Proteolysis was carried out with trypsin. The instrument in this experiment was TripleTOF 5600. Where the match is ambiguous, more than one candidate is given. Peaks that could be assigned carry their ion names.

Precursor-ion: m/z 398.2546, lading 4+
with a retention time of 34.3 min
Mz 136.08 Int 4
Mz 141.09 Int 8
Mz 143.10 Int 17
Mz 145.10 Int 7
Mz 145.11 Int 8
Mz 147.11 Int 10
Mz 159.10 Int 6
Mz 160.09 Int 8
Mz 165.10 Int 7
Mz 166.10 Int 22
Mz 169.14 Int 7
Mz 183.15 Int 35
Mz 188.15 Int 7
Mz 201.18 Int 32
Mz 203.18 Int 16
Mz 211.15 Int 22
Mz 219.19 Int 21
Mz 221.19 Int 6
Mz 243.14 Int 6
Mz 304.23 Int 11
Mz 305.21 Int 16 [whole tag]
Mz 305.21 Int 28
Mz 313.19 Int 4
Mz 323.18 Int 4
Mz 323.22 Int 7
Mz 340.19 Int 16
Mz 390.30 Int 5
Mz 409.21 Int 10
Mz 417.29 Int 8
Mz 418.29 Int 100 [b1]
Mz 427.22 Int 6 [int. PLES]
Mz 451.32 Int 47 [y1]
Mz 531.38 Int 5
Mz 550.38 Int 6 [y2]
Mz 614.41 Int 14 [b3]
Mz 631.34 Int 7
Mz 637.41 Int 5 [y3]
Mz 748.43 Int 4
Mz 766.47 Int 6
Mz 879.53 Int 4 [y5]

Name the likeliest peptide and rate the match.
1. [iTRAQ8plex]-LPVPLESVK[iTRAQ8plex] (confidence 0.99)

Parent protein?
E3 SUMO-protein ligase RanBP2 (Ranbp2, Q9ERU9), residues 735 to 743.

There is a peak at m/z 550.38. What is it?
m/z 550.38 corresponds to y2, i.e. the last 2 residues (VK), charge 1+.

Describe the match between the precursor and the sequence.
Against the calculated m/z of 398.2576, the error is -7.6 ppm.